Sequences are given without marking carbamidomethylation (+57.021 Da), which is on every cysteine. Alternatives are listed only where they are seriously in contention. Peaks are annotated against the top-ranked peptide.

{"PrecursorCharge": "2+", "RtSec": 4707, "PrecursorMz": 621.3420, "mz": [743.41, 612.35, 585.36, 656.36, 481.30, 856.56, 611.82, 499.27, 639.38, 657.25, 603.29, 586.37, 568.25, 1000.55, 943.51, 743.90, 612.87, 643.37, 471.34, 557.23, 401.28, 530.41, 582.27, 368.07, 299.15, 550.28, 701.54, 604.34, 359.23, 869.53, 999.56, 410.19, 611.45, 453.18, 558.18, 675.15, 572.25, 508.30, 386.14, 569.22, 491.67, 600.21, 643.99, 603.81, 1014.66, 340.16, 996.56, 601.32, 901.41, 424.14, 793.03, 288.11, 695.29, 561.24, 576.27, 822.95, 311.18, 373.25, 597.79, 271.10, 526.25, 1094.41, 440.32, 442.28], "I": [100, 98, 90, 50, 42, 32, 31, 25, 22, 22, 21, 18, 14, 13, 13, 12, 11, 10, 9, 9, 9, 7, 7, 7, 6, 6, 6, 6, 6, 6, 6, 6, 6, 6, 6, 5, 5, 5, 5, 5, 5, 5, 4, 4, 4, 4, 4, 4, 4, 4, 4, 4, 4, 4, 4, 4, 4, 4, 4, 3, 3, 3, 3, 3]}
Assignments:
359.23 → y3 +LAR
585.36 → y5 +PE
656.36 → y6 +A
743.41 → y7 +S
856.56 → y8 +L
943.51 → y9 +S
1000.55 → y10 +G
557.23 → y11^2+ +L
299.15 → b4
386.14 → b5 +S
499.27 → b6 +L
996.56 → b11
481.30 → b6-18
271.10 → a4
471.34 → a6 or y4-17
568.25 → b7-18 or y5-17
639.38 → b8-18 or y6-17
612.35 → p-18^2+
657.25 → y6 M+1
Candidates, best first: {"AGLGSLSAPELAR": "99%"}
Monoisotopic mass: 1240.6776 Da; Precursor error: -6.5 ppm; Bond coverage: 9 of 12; Precursor neutral mass: 1240.669 Da; Residues whose order the peaks leave open: A1-G2, P9-E10, A12-R13

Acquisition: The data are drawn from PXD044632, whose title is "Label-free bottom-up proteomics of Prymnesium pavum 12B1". Organism(s): Prymnesium parvum. The sample: strain: 12B1; material: lyophilized cell pellet; extract: tryptic peptides (urea/SDS lysate). Proteins were proteolysed with trypsin. Setup: Orbitrap Fusion, CID. MS2 resolution: low (0.5 m/z tolerance).